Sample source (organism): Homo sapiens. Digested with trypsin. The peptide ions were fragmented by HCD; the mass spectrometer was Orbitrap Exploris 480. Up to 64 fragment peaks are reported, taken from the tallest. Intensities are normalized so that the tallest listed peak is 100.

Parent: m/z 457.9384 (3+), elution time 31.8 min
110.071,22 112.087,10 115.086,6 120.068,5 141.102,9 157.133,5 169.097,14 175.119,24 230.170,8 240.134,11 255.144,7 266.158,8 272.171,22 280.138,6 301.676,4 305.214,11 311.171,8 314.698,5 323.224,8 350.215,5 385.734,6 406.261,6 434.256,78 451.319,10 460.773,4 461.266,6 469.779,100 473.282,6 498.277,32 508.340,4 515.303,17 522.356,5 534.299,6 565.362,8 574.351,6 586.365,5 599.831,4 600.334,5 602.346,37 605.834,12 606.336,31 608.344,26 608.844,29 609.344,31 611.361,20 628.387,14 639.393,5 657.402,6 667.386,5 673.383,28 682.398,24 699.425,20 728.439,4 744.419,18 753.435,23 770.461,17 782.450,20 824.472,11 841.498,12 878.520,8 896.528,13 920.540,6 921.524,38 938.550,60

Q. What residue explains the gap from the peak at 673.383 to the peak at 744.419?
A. Gap 71.036: alanine (A), residue mass 71.037.

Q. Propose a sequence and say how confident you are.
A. [TMTpro]-EPAAAISRPR (99%)

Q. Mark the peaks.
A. {"112.087": "imm. R-NH3", "141.102": "internal PA-CO", "169.097": "internal PA", "175.119": "y1", "240.134": "internal PAA", "255.144": "y2-NH3", "272.171": "y2", "305.214": "tag ion", "311.171": "internal PAAA", "314.698": "y5++", "350.215": "y6++", "385.734": "y7++", "406.261": "a1", "434.256": "b1", "460.773": "y9-H2O++", "461.266": "y9-NH3++", "469.779": "y9++", "498.277": "y4-NH3", "515.303": "y4", "574.351": "a3", "602.346": "b3", "611.361": "y5-NH3", "628.387": "y5", "673.383": "b4", "682.398": "y6-NH3", "699.425": "y6", "744.419": "b5", "753.435": "y7-NH3", "770.461": "y7", "824.472": "y8-NH3", "841.498": "y8", "920.540": "y9-H2O", "921.524": "y9-NH3", "938.550": "y9"}